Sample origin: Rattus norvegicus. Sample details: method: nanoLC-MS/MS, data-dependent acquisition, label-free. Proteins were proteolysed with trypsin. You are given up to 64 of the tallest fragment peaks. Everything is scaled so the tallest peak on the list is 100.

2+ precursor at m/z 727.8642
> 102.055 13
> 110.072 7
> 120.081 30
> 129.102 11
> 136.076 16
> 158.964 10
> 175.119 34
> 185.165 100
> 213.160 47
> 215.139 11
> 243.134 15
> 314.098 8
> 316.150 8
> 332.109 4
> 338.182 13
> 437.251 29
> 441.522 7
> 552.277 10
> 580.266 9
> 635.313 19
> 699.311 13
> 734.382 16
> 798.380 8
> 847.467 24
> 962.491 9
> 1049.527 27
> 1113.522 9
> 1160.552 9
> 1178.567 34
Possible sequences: {"VLESDLVM(ox)N(deam)VYR": 0.99}
Error: +1.1 ppm
Cleavages seen: 8 of 11
Protein match: Fatty acid synthase (Fasn, P12785)
Residues: 1489-1500
Observed mass: 1453.714 Da
Assignments: [(175.119, "y1"), (338.182, "y2"), (437.251, "y3"), (552.277, "y4"), (699.311, "y5"), (798.380, "y6"), (1113.522, "y9"), (213.160, "b2"), (635.313, "y5-CH4SO"), (734.382, "y6-CH4SO"), (847.467, "y7-CH4SO"), (962.491, "y8-CH4SO"), (1049.527, "y9-CH4SO"), (1178.567, "y10-CH4SO"), (185.165, "a2"), (215.139, "internal LE-CO"), (243.134, "internal LE"), (314.098, "internal ESD-H2O"), (316.150, "internal SDL"), (332.109, "internal ESD"), (102.055, "imm(E)"), (136.076, "imm(Y)")]